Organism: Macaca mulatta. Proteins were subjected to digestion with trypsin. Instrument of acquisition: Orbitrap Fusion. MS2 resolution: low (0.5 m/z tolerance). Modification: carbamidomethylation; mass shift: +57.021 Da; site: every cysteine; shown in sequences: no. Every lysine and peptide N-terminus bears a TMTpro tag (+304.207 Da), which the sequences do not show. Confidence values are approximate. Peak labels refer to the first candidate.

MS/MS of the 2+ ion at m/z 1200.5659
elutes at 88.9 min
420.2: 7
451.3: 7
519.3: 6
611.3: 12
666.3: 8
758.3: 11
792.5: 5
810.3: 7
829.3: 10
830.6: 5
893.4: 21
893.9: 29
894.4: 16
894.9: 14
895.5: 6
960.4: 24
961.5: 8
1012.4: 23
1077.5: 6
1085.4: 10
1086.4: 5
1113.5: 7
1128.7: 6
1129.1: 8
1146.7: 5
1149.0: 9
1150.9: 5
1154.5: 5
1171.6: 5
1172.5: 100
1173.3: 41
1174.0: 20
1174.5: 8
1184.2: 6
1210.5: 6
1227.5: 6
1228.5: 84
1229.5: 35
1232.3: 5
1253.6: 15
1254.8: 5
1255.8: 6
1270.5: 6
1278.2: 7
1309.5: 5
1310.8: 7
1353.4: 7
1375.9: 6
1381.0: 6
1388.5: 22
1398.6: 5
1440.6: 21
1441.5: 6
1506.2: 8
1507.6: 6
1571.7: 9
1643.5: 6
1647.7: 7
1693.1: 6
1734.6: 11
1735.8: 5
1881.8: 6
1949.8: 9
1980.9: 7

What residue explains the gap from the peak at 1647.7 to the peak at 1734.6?
A gap of 86.9 fits serine (S), residue mass 87.0.

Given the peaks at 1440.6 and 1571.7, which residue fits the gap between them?
They sit 131.1 apart, and that matches methionine (M) (residue mass 131.0).

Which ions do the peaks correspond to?
y1	451.3
y2	611.3
y3	758.3
y4	829.3
y5	960.4
y7	1172.5
y9	1388.5
y12	1647.7
y13	1734.6
y14	1881.8
y15	1980.9
b1	420.2
b2	519.3
b3	666.3
b5	810.3
b7	1012.4
b8	1113.5
b9	1228.5
b11	1440.6
b12	1571.7
b15	1949.8
y7-H2O	1154.5
y8-NH3	1270.5
b9-H2O	1210.5
a8	1085.4
y5 iso1	961.5
y7 iso1	1173.3
b9 iso1	1229.5
b11 iso1	1441.5
y13 iso1	1735.8

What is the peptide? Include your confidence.
1) DVFSGSDTDPDMAFCK, probability 0.99

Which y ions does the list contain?
y1, y2, y3, y4, y5, y7, y9, y12, y13, y14 and y15.